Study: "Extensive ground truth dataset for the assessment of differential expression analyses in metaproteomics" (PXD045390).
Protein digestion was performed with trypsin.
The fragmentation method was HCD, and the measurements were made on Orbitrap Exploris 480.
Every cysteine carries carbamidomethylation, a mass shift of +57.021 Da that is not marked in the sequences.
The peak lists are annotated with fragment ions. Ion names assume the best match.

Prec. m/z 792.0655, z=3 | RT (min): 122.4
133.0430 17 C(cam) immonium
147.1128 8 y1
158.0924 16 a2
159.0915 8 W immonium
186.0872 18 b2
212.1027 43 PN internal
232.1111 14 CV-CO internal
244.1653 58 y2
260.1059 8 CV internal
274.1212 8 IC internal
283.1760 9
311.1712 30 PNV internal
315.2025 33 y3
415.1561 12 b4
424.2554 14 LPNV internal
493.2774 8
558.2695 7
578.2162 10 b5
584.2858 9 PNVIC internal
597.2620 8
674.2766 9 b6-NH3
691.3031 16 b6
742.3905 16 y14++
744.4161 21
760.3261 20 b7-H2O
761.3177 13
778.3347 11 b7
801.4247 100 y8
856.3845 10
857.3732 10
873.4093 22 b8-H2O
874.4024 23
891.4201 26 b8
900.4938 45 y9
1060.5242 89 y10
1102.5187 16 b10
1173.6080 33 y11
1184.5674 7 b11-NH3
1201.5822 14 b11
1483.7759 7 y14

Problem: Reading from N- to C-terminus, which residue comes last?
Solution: Lysine, symbol K.

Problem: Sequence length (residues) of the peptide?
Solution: It contains 22 residues.

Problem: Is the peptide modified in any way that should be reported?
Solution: No reportable modification.

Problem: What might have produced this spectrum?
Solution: NANDYLSLPNVICVGGSWVAPK (confidence 0.99)

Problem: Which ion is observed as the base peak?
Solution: m/z 801.4247 is y8: the last 8 residues (GGSWVAPK), charge 1+.

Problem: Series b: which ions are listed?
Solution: b2, b4, b5, b6, b7, b8, b10 and b11.